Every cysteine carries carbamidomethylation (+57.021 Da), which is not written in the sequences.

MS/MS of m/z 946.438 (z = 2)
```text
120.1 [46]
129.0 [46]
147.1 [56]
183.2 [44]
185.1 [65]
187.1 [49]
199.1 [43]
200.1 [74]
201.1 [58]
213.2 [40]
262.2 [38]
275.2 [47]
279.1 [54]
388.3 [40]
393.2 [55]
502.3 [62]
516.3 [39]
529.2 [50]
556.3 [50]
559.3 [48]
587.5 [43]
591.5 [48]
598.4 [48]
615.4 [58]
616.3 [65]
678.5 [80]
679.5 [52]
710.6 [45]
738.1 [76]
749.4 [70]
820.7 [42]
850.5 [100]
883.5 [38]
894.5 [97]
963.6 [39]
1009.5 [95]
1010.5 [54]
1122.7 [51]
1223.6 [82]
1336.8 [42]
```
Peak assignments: 262.2 = y2 +SR; 591.5 = y6; 894.5 = y9 +GVF; 1009.5 = y10 +D; 1122.7 = y11 +I; 1223.6 = y12 +T; 1336.8 = y13 +L; 279.1 = b2 +M[Oxidation]M; 393.2 = b3 +N; 556.3 = b4 +Y; 883.5 = b7 +LTI; 1010.5 = y10 13C
Best hit: M[Oxidation]MNYLTIDGVFGNSASR
Confidence: 55%
Next best: MM[Oxidation]NYLTIDGVFGNSASR (confidence 40%)
Localization is not certain.
Neutral mass: 1890.861 Da

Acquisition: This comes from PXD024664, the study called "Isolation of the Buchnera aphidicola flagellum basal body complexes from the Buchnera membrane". Material from Buchnera aphidicola str. APS (Acyrthosiphon pisum) was analysed. Experimental condition: strain: APS (symbiont of Acyrthosiphon pisum); material: Buchnera cells isolated from pea aphids; host: Acyrthosiphon pisum line LSR1, 4th instar. Proteins were digested with trypsin. For these measurements the instrument was Orbitrap Fusion. Low-resolution MS/MS; allow 0.5 m/z on fragment masses.